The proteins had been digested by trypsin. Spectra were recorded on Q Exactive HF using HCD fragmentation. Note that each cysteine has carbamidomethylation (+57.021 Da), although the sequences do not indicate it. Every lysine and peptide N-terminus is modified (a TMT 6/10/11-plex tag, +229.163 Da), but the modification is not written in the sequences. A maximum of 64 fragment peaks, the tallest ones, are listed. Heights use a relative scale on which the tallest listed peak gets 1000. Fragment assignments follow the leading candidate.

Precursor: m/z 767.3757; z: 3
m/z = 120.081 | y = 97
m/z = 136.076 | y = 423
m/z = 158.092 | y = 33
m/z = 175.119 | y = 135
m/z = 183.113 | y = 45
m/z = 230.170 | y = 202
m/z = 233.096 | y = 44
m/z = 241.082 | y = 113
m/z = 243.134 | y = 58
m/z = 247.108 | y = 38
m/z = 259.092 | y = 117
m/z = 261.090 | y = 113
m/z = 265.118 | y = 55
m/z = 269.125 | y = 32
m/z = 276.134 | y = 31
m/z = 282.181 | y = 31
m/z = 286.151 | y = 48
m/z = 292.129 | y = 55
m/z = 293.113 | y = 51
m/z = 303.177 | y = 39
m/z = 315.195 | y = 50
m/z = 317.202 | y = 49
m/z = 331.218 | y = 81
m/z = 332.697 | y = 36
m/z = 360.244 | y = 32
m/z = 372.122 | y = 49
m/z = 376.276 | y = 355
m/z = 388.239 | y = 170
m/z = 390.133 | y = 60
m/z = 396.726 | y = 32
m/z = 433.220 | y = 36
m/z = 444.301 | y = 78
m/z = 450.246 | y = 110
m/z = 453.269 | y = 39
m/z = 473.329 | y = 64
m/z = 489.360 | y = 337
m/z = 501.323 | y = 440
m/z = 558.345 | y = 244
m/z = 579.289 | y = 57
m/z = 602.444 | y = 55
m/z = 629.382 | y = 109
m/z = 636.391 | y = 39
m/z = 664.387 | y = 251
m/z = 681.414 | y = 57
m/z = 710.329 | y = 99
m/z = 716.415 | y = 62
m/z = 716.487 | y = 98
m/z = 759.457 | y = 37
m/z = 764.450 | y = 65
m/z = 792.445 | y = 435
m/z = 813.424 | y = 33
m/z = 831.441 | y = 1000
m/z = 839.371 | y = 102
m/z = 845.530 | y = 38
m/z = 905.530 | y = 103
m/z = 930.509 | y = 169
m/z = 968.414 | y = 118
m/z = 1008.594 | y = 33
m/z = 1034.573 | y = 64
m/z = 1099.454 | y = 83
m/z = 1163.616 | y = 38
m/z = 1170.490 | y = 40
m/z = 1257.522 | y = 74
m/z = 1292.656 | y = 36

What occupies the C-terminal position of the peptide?
It is arginine (R).

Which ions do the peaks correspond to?
175.119 y1 +R | 303.177 y2 +Q | 450.246 y3 +F | 579.289 y4 +E | 710.329 y5 +M | 839.371 y6 +E | 968.414 y7 +E | 1099.454 y8 +M | 1170.490 y9 +A | 1257.522 y10 +S | 331.218 b1 +T | 444.301 b2 +L | 558.345 b3 +N | 629.382 b4 +A | 716.415 b5 +S | 831.441 b6 +D | 930.509 b7 +V | 158.092 y1-NH3 | 286.151 y2-NH3 | 433.220 y3-NH3 | 813.424 b6-H2O | 372.122 internal-MEE-H2O | 390.133 internal-MEE | 120.081 Imm-F | 230.170 cleaved tag

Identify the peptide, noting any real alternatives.
TLNASDVLSAMEEMEFQR
Assignment confidence: high, 99%

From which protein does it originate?
DNA polymerase epsilon subunit 3 (POLE3, Q9NRF9), residues 63 to 80.

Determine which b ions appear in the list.
b1, b2, b3, b4, b5, b6 and b7.

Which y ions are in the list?
y1, y2, y3, y4, y5, y6, y7, y8, y9 and y10.